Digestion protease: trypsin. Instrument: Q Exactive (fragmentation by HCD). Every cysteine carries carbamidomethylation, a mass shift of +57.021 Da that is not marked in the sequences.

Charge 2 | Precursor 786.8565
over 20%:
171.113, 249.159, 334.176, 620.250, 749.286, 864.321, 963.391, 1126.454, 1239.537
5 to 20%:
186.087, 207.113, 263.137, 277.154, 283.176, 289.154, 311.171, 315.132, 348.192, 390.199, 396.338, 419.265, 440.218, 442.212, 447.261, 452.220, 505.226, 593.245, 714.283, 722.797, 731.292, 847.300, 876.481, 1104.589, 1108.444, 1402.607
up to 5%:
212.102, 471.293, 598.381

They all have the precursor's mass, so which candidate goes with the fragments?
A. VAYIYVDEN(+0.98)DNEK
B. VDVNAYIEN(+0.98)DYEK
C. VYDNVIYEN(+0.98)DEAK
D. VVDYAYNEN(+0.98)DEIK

Answer A: VAYIYVDEN(+0.98)DNEK. Looking at matched b and y ions, we get 11 for A, 0 for B, 1 for C and 0 for D.

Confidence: firm
Labelled peaks:
b2 171.113
internal-YI-CO 249.159
internal-YV 263.137
internal-YI 277.154
b3 334.176
internal-AYI 348.192
y3 390.199
a4 419.265
internal-YIY 440.218
b4 447.261
y4 505.226
y5 620.250
y7-NH3 847.300
y7 864.321
y8 963.391
y9-H2O 1108.444
y9 1126.454
y10 1239.537
y11 1402.607